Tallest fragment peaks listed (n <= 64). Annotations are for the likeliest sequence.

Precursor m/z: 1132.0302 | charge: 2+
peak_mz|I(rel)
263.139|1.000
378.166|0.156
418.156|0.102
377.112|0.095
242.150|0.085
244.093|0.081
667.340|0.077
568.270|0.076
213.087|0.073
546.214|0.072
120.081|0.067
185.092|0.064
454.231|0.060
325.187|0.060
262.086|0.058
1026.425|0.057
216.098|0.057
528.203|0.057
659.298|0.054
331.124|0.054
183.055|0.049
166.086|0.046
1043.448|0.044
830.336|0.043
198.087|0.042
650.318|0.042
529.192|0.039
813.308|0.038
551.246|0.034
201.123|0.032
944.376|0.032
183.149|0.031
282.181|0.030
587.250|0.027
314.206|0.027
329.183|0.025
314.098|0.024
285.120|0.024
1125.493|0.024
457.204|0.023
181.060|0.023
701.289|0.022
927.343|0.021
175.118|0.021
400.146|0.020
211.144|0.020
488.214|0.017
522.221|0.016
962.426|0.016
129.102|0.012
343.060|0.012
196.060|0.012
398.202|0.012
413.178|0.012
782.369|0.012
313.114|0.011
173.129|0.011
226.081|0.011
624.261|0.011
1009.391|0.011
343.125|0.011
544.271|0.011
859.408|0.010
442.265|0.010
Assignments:
- y1 +F, 166.086
- y2 +P, 263.139
- y3 +D, 378.166
- b2 +NM(+15.99), 262.086
- b3 +D, 377.112
- b5 +PL, 587.250
- b6 +N, 701.289
- b7 +E, 830.336
- b8 +N, 944.376
- b9 +V, 1043.448
- y4-H2O, 488.214
- b2-CH4SO, 198.087
- b3-CH4SO, 313.114
- b7-NH3, 813.308
- b8-NH3, 927.343
- b9-NH3, 1026.425
- b10-NH3, 1125.493
- SL-CO internal, 173.129
- PL-CO internal, 183.149
- DP-CO internal, 185.092
- SL internal, 201.123
- PL internal, 211.144
- DP internal, 213.087
- QS internal, 216.098
- NE-H2O internal, 226.081
- LQ internal, 242.150
- NE internal, 244.093
- SLL internal, 314.206
- PLN internal, 325.187
- LQS internal, 329.183
- SQD internal, 331.124
- SSQD internal, 418.156
- SLLQ internal, 442.265
- PLNE internal, 454.231
- NENV internal, 457.204
- PLNEN internal, 568.270
- PLNENV internal, 667.340
- imm F, 120.081
Candidate peptides:
* NM(+15.99)DPLNENVVSLLQSSQDPF (very strong)
Mods: oxidation on M2; Calculated monoisotopic mass: 2262.0474 Da; Explained intensity: 81%; Measured neutral mass: 2262.046 Da; Order not fixed by the main ion series: N1-M2, P4-L5, V10-Q17

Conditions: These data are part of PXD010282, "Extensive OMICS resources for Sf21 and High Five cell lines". The study's record names Spodoptera frugiperda and Trichoplusia ni. enzyme=trypsin. Multiply charged fragments may be listed at their singly charged m/z, since the data were charge-deconvoluted.